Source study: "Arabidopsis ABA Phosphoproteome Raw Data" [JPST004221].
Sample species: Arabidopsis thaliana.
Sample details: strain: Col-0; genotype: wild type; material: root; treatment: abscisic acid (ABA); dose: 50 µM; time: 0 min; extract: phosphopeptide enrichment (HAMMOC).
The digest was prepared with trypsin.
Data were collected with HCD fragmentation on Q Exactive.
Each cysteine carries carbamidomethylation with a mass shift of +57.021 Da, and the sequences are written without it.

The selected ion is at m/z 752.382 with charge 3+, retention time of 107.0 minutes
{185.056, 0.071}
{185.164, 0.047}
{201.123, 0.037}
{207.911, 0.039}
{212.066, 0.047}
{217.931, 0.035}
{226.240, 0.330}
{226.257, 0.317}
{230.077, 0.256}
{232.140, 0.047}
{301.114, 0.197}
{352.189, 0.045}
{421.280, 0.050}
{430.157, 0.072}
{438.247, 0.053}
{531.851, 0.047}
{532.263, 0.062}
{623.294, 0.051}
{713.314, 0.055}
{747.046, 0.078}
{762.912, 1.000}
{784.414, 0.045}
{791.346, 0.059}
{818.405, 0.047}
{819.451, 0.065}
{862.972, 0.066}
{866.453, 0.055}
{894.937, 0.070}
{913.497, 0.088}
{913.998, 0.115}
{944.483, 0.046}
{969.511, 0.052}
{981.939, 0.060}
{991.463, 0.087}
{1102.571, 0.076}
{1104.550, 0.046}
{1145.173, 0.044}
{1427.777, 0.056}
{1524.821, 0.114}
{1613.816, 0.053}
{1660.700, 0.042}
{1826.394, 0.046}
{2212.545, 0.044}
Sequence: DNAETSIPPLLLSLSGDHGYR (confidence 99%)
Mods: none
Theoretical neutral mass: 2254.1230 Da
Share of listed intensity explained: 59%
Backbone bonds with an ion: 11 of 20
Observed mass: 2254.124 Da
Peak assignments:
532.263,y(4)
791.346,y(7)
991.463,y(9)
1104.550,y(10)
1427.777,y(13)
1524.821,y(14)
762.912,y(14)++
819.451,y(15)++
862.972,y(16)++
913.497,y(17)++
230.077,b(2)
301.114,b(3)
430.157,b(4)
969.511,y(18)-NH3++
212.066,b(2)-H2O
713.314,b(7)-H2O
201.123,int. SI
421.280,int. IPPL
913.998,y(17)++ isotope